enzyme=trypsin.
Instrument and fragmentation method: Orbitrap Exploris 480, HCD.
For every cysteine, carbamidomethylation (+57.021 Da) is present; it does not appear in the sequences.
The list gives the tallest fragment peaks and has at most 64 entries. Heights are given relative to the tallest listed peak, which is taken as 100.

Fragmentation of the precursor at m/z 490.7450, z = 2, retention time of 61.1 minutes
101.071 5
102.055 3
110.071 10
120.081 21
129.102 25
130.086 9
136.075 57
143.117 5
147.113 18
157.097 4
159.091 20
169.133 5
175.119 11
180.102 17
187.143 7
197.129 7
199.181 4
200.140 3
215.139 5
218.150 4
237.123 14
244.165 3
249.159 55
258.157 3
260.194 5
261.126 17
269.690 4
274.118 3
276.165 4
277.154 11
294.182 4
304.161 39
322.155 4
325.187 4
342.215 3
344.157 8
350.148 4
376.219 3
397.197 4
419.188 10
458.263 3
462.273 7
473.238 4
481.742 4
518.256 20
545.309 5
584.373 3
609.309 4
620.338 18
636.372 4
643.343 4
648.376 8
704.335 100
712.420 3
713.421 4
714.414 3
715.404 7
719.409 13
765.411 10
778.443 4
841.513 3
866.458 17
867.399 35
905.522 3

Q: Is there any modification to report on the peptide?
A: Negative.

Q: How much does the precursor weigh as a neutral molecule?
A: 979.475 Da, found by subtracting 1.00728 from the m/z and multiplying the difference by 2.

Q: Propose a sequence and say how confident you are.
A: IYWVDER
Confidence: confident, 98%

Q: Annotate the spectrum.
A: imm E at 102.055; imm Y at 136.075; imm W at 159.091; y1+ at 175.119; a2+ at 249.159; b2+ at 277.154; y2+ at 304.161; YW-CO internal at 322.155; y5-NH3++ at 344.157; YW internal at 350.148; y3+ at 419.188; parent-H2O++ at 481.742; y4+ at 518.256; y5+ at 704.335; y6+ at 867.399

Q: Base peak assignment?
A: Identity of m/z 704.335: y5+ - the last 5 residues (WVDER), charge 1+.

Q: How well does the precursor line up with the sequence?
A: Against the calculated m/z of 490.7454, the error is -0.9 ppm.

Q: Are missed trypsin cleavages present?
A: Missed cleavages: none.